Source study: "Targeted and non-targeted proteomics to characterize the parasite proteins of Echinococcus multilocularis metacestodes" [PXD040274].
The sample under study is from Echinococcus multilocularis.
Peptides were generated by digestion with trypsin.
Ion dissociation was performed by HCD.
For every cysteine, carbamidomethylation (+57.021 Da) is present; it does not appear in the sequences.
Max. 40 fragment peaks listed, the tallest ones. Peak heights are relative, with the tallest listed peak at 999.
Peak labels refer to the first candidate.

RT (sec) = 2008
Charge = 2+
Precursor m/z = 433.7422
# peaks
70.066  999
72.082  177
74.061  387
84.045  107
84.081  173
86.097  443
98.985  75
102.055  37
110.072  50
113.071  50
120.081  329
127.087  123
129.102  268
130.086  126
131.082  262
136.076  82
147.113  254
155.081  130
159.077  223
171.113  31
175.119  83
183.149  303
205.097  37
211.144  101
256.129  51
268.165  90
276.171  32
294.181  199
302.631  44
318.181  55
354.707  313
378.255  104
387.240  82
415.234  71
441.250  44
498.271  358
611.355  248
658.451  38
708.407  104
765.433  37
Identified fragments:
y1 +K 147.113
y2 +F 294.181
y3 +F 441.250
y4 +G 498.271
y5 +L 611.355
y6 +P 708.407
y6 2+ 354.707
y7 +G 765.433
b2 +TG 159.077
b3 +P 256.129
y1-H2O 129.102
y1-NH3 130.086
y2-H2O 276.171
a1 74.061
a2 131.082
GP-CO internal 127.087
GP internal 155.081
LG internal 171.113
PL-CO internal 183.149
GF internal 205.097
PL internal 211.144
GPL internal 268.165
LGF internal 318.181
PLGF internal 415.234
P immonium 70.066
K-NH3 immonium 84.081
L/I immonium 86.097
F immonium 120.081
Likeliest peptide: TGPLGFFK
ID confidence: 99%
Modifications: none
Formula: C43H63N9O10
Intensity explained: 86%
Bond coverage: 7 of 7
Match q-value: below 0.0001
Organism: Echinococcus multilocularis
Precursor neutral mass: 865.470 Da
Order taken from the database: none